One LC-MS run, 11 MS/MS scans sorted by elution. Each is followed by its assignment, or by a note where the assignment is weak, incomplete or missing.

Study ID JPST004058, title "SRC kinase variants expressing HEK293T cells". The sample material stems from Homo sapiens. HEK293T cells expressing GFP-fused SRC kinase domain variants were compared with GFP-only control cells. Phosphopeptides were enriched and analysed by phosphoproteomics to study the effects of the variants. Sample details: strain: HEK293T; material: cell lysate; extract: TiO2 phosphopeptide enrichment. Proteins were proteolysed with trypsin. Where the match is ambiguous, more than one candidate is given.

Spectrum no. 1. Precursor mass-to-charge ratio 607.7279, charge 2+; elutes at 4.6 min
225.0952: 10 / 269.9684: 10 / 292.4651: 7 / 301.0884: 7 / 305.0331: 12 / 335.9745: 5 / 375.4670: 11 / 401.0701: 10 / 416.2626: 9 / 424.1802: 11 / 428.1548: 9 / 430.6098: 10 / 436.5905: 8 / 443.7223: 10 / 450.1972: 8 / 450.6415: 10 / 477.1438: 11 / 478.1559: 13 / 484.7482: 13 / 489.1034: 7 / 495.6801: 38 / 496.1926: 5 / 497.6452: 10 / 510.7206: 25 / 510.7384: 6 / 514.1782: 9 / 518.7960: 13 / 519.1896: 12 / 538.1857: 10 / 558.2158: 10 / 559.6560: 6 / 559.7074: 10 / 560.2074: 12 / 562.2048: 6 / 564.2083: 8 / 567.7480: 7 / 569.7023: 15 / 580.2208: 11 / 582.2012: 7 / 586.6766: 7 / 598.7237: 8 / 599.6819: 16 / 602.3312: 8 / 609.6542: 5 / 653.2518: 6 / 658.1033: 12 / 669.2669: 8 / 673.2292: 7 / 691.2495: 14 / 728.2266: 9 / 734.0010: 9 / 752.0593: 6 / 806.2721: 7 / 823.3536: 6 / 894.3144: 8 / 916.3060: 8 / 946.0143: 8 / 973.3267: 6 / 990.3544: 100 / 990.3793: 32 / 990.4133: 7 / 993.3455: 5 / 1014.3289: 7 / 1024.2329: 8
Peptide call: SHPSDESGY(+79.97)R (99%)
Chemical formula: C46H68N15O22P; Theoretical neutral mass: 1213.4401 Da; Bonds covered: 5 of 9; Protein match: Isoform 3 of Periphilin-1 (PPHLN1, Q8NEY8-3)
Fragment ions: 225.0952 b2, 495.6801 y8++, 562.2048 y4, 564.2083 y9++, 598.7237 parent-H2O++, 653.2518 b6, 673.2292 y5-H2O, 691.2495 y5, 806.2721 y6, 973.3267 y8-NH3, 990.3544 y8

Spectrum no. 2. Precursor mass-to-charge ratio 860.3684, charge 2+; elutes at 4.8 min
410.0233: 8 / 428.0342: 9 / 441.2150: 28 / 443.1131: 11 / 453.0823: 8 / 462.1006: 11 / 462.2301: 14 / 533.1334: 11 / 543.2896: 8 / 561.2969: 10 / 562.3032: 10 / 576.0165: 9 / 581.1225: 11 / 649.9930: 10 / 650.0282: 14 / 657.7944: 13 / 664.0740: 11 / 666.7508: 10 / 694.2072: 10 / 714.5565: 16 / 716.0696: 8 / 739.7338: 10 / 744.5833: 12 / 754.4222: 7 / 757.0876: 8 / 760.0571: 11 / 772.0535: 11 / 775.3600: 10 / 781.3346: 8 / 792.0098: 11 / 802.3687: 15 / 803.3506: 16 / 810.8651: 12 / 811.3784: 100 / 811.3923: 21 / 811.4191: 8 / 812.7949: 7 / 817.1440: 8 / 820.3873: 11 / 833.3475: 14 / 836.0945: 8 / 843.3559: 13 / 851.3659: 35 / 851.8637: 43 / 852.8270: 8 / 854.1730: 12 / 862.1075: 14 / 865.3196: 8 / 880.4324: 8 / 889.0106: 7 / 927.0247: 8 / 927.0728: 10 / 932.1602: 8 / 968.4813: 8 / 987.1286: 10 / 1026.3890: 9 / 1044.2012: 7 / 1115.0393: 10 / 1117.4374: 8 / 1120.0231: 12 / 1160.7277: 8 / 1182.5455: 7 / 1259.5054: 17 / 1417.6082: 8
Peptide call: RTNS(+79.97)TGGSSGSSVGGGSGK (30%); or RTNSTGGS(+79.97)SGSSVGGGSGK (10%); or RTNSTGGSS(+79.97)GSSVGGGSGK (5%); or RT(+79.97)NSTGGSSGSSVGGGSGK (5%)
Too few site-determining ions to place the modification firmly.
Fragment ions for the first candidate: 441.2150 b4-H3PO4, 462.2301 y6, 543.2896 y7-H2O, 561.2969 y7, 775.3600 y10-NH3, 811.3784 parent-H3PO4++, 851.3659 parent-H2O++, 851.8637 parent-NH3++

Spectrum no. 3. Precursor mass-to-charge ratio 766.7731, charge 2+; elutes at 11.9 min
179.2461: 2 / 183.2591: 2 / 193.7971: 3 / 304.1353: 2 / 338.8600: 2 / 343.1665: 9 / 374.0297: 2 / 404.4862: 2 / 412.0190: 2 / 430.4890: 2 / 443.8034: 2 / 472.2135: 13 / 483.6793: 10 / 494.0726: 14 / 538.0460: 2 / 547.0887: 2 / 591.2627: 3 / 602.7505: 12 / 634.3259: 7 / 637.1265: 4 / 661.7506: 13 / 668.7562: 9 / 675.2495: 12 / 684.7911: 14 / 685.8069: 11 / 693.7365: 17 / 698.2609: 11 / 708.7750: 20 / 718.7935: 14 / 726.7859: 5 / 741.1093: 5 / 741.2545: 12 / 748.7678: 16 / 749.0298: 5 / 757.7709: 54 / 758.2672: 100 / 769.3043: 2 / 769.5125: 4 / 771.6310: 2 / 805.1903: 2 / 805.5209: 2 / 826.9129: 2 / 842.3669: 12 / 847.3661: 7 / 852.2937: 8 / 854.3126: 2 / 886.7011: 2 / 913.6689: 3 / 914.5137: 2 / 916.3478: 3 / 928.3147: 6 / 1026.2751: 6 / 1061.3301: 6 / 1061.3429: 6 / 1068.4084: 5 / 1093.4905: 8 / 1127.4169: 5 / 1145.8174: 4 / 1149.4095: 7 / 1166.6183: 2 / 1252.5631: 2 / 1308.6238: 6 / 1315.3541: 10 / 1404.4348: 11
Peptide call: EGREPDY(+79.97)SEY(+79.97)K (45%); or EGREPDYS(+79.97)EY(+79.97)K (15%)
Too few site-determining ions to place the modification firmly.
Fragment ions for the first candidate: 343.1665 b3, 472.2135 b4, 693.7365 y10-NH3++, 757.7709 parent-H2O++, 758.2672 parent-NH3++, 1061.3301 y7

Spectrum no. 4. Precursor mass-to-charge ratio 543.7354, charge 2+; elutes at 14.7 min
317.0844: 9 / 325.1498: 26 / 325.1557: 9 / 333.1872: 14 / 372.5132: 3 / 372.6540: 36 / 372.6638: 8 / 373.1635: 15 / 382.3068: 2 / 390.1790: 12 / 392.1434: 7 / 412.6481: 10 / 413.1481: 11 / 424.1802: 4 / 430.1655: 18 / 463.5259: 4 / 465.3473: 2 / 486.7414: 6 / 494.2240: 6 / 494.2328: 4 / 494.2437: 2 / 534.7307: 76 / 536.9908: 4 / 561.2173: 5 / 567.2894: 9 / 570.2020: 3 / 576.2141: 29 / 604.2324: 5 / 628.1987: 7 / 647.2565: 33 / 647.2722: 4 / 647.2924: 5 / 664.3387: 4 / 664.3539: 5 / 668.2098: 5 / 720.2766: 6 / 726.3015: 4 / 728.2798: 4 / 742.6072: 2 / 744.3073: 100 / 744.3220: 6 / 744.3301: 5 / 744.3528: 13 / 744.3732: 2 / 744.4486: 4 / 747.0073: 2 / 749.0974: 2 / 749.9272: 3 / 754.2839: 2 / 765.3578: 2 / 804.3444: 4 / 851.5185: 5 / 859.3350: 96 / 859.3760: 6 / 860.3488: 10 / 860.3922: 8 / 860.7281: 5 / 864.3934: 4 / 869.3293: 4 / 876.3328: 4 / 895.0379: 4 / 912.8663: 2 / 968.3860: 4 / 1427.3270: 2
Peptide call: QVDPAY(+79.97)TGR (99%)
Chemical formula: C43H68N13O18P; Theoretical neutral mass: 1085.4543 Da; Bonds covered: 5 of 8; Protein match: Epidermal growth factor receptor substrate 15-like 1 (EPS15L1, Q9UBC2)
Fragment ions: 325.1498 b3-H2O, 333.1872 y3, 372.6540 y6++, 430.1655 y7++, 494.2240 b5-NH3, 534.7307 parent-H2O++, 576.2141 y4, 647.2565 y5, 726.3015 y6-H2O, 744.3073 y6, 754.2839 b6, 859.3350 y7

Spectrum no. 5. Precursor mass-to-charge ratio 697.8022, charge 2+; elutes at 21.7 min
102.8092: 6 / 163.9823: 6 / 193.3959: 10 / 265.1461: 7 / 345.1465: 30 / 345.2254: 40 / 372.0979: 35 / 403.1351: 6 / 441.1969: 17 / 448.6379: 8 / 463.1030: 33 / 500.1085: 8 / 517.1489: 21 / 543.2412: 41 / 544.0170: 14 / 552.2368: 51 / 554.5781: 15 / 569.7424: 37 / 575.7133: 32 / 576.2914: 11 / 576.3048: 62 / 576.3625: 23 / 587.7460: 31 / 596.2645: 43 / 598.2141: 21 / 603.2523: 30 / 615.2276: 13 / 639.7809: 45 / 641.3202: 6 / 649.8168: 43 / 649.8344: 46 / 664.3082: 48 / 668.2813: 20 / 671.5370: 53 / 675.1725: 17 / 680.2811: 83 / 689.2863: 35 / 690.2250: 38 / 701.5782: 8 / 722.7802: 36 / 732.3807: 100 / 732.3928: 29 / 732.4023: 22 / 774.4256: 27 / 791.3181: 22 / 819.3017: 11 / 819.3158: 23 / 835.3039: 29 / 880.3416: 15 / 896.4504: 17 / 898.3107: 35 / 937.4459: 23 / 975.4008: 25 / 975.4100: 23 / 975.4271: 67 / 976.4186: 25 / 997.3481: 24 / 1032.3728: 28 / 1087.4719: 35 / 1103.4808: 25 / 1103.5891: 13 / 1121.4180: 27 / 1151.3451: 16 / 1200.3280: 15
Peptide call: GFSQY(+79.97)GVSGSPTK (90%)
Chemical formula: C58H88N15O23P; Theoretical neutral mass: 1393.5915 Da; Bonds covered: 4 of 12; Protein match: GATOR2 complex protein MIOS (MIOS, Q9NXC5)
Fragment ions: 543.2412 y10-H2O++, 552.2368 y10++, 576.3048 y6, 689.2863 parent-NH3++, 732.3928 y8, 819.3017 b7, 975.4100 y9, 976.4186 y9 13C, 1032.3728 b10-H2O, 1103.4808 y10

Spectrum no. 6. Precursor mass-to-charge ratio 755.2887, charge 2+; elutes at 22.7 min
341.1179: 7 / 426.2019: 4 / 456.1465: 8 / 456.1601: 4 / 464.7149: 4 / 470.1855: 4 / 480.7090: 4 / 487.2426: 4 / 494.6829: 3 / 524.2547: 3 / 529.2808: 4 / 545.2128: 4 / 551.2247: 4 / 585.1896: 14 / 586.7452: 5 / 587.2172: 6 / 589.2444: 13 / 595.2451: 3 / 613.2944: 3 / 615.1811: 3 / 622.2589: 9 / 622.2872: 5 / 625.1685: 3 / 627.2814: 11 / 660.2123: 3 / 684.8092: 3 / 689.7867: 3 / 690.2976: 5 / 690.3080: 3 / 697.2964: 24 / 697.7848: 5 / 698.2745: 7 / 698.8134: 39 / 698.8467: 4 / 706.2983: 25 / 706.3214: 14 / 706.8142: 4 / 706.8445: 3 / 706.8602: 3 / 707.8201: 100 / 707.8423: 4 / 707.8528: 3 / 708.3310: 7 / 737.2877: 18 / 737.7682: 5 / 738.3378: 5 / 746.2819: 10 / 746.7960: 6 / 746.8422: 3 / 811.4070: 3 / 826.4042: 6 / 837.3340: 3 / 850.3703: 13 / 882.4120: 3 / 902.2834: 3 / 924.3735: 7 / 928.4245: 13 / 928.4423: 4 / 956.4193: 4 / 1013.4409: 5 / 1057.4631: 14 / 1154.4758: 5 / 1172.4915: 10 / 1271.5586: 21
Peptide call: QSGGS(+79.97)YLDAEC(+57.02)SR (65%); or QS(+79.97)GGSYLDAEC(+57.02)SR (25%)
Too few site-determining ions to place the modification firmly.
Protein match: U11/U12 small nuclear ribonucleoprotein 48 kDa protein (SNRNP48, Q6IEG0)
Fragment ions for the first candidate: 551.2247 y4, 622.2589 y5, 660.2123 b6, 706.2983 parent-H3PO4++, 737.2877 y6, 746.2819 parent-H2O++, 850.3703 y7, 1013.4409 y8

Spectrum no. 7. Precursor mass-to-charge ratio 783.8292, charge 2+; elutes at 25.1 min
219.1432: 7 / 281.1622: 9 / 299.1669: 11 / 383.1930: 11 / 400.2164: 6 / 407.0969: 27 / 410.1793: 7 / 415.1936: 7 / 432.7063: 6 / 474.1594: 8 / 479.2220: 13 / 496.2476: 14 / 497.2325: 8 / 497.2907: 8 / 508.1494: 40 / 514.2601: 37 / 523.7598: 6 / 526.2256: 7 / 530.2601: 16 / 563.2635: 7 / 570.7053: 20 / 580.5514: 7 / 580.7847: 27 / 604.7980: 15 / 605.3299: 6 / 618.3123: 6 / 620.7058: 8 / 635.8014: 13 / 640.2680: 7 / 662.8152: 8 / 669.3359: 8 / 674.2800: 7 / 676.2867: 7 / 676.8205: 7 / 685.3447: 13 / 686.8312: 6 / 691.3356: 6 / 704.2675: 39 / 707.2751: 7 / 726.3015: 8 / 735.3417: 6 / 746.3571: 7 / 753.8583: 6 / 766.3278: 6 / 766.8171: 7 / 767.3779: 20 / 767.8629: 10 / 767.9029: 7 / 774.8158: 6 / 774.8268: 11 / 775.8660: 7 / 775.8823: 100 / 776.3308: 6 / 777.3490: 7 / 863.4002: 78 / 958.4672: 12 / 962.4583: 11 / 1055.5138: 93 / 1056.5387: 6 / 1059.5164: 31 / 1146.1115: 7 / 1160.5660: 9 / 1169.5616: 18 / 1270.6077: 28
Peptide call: YY(+79.97)TPVPC(+57.02)ESATAK (55%); or Y(+79.97)YTPVPC(+57.02)ESATAK (35%)
Too few site-determining ions to place the modification firmly.
Protein match: Signal transducer and activator of transcription 5B (STAT5B, P51692)
Fragment ions for the first candidate: 407.0969 b2, 508.1494 b3, 530.2601 y10++, 580.7847 y11++, 704.2675 b5, 766.3278 y7, 774.8268 parent-H2O++, 863.4002 y8, 962.4583 y9, 1059.5164 y10, 1160.5660 y11

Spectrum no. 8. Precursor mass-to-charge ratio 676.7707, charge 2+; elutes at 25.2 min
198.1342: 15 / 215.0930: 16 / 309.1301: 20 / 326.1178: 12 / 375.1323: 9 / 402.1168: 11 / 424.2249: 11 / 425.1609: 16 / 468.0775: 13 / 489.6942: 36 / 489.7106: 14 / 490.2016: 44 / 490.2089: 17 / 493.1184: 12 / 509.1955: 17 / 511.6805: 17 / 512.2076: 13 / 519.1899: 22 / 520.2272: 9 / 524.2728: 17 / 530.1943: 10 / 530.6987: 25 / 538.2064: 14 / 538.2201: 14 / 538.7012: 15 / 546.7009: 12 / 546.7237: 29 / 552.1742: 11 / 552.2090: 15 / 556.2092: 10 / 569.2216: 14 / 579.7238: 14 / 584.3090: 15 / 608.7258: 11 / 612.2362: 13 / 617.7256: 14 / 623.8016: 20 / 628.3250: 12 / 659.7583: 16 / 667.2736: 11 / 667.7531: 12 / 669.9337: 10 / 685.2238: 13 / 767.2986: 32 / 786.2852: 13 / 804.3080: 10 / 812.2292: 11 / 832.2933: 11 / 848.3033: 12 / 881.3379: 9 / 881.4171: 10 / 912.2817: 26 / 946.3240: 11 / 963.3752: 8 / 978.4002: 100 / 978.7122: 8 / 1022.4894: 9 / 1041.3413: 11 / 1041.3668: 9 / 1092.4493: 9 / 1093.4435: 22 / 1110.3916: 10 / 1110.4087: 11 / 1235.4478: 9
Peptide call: EMNPNY(+79.97)TEFK (90%)
Chemical formula: C56H82N13O22PS; Theoretical neutral mass: 1351.5156 Da; Bonds covered: 6 of 9
Fragment ions: 375.1323 b3, 489.6942 y7++, 524.2728 y4, 538.2064 y8-NH3++, 546.7237 y8++, 612.2362 y9++, 667.7531 parent-H2O++, 685.2238 internal PNY(+79.97)TE, 767.2986 y5, 812.2292 b6-NH3, 832.2933 internal PNY(+79.97)TEF, 881.3379 y6, 912.2817 b7-H2O, 978.4002 y7, 1041.3413 b8-H2O, 1092.4493 y8

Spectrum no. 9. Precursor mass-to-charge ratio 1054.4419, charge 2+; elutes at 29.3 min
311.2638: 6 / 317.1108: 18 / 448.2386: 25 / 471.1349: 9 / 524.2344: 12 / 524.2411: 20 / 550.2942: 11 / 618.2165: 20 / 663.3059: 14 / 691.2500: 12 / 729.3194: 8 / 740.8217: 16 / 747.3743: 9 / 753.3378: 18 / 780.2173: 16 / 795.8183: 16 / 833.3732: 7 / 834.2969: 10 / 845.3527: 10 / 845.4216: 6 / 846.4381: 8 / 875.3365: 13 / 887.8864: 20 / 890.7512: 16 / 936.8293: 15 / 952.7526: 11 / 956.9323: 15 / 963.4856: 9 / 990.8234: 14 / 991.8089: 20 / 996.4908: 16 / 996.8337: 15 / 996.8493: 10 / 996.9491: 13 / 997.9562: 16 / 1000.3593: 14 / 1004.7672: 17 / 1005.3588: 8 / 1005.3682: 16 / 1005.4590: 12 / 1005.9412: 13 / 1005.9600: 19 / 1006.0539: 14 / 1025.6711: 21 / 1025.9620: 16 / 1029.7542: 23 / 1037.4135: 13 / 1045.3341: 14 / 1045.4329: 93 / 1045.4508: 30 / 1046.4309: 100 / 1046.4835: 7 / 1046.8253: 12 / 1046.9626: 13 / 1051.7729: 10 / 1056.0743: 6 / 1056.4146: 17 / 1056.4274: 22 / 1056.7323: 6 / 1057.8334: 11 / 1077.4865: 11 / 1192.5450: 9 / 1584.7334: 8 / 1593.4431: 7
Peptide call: EHSGLS(+79.97)PQDDTNSGMSIPR (85%)
Chemical formula: C81H131N26O36PS; Theoretical neutral mass: 2106.8678 Da; Bonds covered: 3 of 18; Protein match: Nuclear receptor coactivator 1 (NCOA1, Q15788)
Fragment ions: 524.2411 b5, 747.3743 y7, 1045.4329 parent-H2O++, 1077.4865 y10

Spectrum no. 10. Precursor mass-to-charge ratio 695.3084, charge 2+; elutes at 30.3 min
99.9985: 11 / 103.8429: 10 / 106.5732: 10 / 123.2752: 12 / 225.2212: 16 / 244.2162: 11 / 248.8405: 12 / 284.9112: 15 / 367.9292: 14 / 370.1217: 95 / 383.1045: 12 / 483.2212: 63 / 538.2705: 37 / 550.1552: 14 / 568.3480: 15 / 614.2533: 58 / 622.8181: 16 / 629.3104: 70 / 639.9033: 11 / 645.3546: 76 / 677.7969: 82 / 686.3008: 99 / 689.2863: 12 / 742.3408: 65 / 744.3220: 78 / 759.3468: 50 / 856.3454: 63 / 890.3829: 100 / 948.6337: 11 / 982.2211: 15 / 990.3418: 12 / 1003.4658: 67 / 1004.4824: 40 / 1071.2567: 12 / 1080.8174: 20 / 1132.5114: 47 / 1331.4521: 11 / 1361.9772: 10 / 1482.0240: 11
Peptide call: QEELMQQY(+79.97)LK (90%)
Chemical formula: C57H93N14O22PS; Theoretical neutral mass: 1388.6047 Da; Bonds covered: 4 of 9; Protein match: Corepressor interacting with RBPJ 1 (CIR1, Q86X95)
Fragment ions: 370.1217 b3-NH3, 614.2533 b5-NH3, 686.3008 parent-H2O++, 759.3468 b6, 890.3829 y6, 1003.4658 y7, 1132.5114 y8

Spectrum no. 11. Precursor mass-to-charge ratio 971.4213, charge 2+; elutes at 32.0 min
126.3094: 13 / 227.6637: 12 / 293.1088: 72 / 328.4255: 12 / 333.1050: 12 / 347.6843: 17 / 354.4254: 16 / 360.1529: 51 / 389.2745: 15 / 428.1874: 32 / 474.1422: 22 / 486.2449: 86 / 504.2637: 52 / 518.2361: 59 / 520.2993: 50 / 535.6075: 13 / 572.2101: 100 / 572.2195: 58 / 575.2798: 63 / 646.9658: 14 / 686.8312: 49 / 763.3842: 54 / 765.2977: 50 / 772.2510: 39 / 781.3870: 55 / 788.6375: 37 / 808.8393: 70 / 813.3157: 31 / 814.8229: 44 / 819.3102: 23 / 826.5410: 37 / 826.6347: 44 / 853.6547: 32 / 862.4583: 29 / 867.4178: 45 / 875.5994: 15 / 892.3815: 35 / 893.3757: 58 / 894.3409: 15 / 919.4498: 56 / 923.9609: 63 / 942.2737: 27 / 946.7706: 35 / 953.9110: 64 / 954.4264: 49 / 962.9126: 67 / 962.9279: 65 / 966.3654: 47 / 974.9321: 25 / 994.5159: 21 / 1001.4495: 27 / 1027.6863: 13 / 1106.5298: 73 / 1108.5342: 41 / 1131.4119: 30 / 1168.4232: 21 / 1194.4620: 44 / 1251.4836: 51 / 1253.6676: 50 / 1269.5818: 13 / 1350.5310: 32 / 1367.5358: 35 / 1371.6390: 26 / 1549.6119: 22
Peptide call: ASIGY(+79.97)TYEDSTVAEVEK (90%)
Chemical formula: C81H125N18O35P; Theoretical neutral mass: 1940.8292 Da; Bonds covered: 7 of 16; Protein match: CLK4-associating serine/arginine rich protein (CLASRP, Q8N2M8)
Fragment ions: 504.2637 y4, 572.2101 b5, 862.4583 y8, 892.3815 y15++, 962.9126 parent-NH3++, 1106.5298 y10, 1269.5818 y11, 1367.5358 b12, 1549.6119 b14-H2O